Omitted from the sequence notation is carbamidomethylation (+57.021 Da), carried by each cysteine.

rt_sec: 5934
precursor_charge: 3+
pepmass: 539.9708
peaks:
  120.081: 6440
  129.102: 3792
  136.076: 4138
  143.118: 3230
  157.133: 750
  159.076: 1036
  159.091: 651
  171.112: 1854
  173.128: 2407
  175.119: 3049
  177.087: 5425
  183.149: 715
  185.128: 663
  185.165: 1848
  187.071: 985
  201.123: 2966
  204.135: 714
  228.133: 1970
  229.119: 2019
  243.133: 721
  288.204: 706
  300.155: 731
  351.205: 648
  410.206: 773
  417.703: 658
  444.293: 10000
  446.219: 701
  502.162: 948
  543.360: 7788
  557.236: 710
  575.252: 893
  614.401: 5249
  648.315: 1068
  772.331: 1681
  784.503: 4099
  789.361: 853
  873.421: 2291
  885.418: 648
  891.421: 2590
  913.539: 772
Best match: QQSFTIEGLAVGVIR
Chance of being right: 99%
Alternatives: none in contention
Elemental formula: C72H120N20O22; Theoretical neutral mass: 1616.8886 Da; Bond coverage: 8 of 14; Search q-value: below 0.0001; Source protein: LexA repressor (lexA, P0A7C4); Residues: 183-197; Protein's organism: Escherichia coli
Interpreted peaks: immonium F 120.08 | int. GL-CO 143.12 | int. LA-CO 157.13 | int. EG-CO 159.08 | int. GL 171.11 | y1 175.12 | int. LA 185.13 | int. EG 187.07 | int. AVG 228.13 | int. IE 243.13 | y2 288.20 | int. IEG 300.16 | y4 444.29 | y5 543.36 | b5-NH3 575.25 | y6 614.40 | y8 784.50 | b8-H2O 873.42 | b8 891.42 | y9 913.54

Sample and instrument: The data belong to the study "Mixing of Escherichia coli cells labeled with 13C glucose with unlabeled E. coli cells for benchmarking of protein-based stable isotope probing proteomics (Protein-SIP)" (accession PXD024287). Source species: Escherichia coli. Benchmark for protein-based stable isotope probing (Protein-SIP) algorithms. Escherichia coli was grown to near-complete labeling on M9 glucose in which 1% or 10% of the glucose was single-carbon (13C2) or fully labeled (13C1-6) 13C glucose, in triplicate cultures. Labeled cells were then mixed with unlabeled cells at fixed ratios (50% to 99% unlabeled) to test quantification of partial labeling. Conditions of this sample: strain: K-12; material: cell pellet; medium: M9 minimal medium with glucose. Proteolysis was carried out with trypsin. Instrument = Q Exactive Plus; fragmentation = HCD.